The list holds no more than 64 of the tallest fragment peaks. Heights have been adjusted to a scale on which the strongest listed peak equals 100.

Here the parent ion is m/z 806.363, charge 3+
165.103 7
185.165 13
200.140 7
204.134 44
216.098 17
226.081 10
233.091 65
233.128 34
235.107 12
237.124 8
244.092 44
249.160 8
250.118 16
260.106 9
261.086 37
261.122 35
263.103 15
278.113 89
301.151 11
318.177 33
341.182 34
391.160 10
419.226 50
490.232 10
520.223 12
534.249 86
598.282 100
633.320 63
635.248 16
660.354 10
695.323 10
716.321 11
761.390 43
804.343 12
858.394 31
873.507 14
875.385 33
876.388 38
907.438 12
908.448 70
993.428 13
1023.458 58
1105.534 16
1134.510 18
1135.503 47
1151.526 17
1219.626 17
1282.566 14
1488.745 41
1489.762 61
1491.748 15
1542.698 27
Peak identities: 204.134 [y2 +GK], 318.177 [y3 +N], 419.226 [y4 +T], 534.249 [y5 +D], 633.320 [y6 +V], 761.390 [y7 +Q], 908.448 [y8 +F], 1023.458 [y9 +D], 1151.526 [y10 +Q], 1282.566 [y11 +M], 1542.698 [y13 +PY], 278.113 [b2 +YN], 804.343 [b7], 875.385 [b8 +A], 1135.503 [b10 +PY], 301.151 [y3-NH3], 1134.510 [y10-NH3], 260.106 [b2-H2O], 261.086 [b2-NH3], 250.118 [a2], 216.098 [internal-TN], 233.128 [internal-PY-CO], 235.107 [internal-DF-CO], 244.092 [internal-QD], 261.122 [internal-PY], 263.103 [internal-DF], 341.182 [internal-PDK], 391.160 [internal-QDF], 490.232 [internal-DFQV], 520.223 [internal-PYMQ], 598.282 [internal-PDKDAA], 635.248 [internal-PYMQD]
What it could be:
- YNPDKDAAPYMQDFQVDTNGK (99%)
Mods: none | Calculated monoisotopic mass: 2416.0641 Da | Bond coverage: 13 of 20 | Taxon: Pseudomonas aeruginosa | Observed mass: 2416.067 Da | Stretches of unproven order: Y1-N2, P3-A7, P9-Y10, G20-K21

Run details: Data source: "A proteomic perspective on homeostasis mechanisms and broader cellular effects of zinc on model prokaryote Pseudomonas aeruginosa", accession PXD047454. Origin (species): Pseudomonas aeruginosa PAO1. Sample details: material: cells; medium: M9 minimal medium; time: 16 h (mid-log phase). Proteins were proteolysed with trypsin. Recorded on Q Exactive.